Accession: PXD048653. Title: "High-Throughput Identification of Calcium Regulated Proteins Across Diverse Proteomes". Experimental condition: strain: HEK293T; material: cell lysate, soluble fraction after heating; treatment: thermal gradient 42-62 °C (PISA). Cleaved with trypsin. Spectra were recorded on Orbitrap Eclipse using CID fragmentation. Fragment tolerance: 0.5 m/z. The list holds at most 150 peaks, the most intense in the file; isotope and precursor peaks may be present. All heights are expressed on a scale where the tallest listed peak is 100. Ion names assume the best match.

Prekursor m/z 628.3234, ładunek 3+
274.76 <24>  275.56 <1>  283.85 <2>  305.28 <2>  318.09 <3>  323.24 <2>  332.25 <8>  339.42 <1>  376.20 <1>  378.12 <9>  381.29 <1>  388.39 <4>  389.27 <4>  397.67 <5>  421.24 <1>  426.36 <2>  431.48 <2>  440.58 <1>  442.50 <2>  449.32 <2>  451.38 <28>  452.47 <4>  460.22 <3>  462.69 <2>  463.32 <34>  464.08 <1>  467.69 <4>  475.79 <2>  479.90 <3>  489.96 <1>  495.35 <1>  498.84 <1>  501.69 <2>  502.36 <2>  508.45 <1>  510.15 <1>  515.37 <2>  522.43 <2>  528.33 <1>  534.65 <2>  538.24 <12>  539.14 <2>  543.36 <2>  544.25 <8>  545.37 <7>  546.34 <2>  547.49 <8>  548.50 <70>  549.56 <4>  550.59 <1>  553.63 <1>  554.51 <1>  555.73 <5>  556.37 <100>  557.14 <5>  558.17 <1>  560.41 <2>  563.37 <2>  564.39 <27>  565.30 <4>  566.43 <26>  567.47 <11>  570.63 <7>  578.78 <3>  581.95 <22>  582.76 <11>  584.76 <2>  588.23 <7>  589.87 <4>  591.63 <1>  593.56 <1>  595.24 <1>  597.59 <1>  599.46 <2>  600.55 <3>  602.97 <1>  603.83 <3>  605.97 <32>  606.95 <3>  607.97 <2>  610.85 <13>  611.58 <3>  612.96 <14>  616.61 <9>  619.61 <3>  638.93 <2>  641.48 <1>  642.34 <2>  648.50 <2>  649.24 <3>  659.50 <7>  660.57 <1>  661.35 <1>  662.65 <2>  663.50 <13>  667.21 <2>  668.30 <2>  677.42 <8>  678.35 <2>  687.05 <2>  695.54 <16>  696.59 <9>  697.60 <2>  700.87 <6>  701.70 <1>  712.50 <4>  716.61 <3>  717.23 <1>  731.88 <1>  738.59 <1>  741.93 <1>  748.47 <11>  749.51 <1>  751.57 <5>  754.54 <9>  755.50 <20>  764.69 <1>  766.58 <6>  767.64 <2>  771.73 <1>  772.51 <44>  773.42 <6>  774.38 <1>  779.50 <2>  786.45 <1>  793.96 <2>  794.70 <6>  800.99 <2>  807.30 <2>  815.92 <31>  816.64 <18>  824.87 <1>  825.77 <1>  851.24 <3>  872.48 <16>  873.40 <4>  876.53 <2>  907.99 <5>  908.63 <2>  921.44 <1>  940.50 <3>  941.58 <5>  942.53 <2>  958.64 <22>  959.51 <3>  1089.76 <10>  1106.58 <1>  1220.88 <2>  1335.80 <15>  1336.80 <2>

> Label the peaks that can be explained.
y1+ +K[TMTpro] 451.38, y2+ +P 548.50, y2++ 274.76, y3+ +D 663.50, y3++ 332.25, y4+ +M 794.70, y5++ +M 463.32, y6++ +W 556.37, y7++ +I 612.96, y9++ +QA 712.50, y12++ +NTL 876.53, b7+ 772.51, b8+ +W 958.64, b8++ 479.90, b9+ +M 1089.76, b10++ +M 610.85, b11+ +D 1335.80, b7-H2O+ 754.54, b7-NH3+ 755.50, b8-NH3+ 941.58, y1+ isotope 452.47, y2+ isotope 549.56, b7+ isotope 773.42, b8-NH3+ isotope 942.53, b8+ isotope 959.51, b11+ isotope 1336.80

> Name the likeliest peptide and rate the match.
{"MNTLQAIWMMDPK[TMTpro]": "almost certain"}

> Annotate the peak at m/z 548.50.
Identity of m/z 548.50: y2+ - the last 2 residues (PK), charge 1+.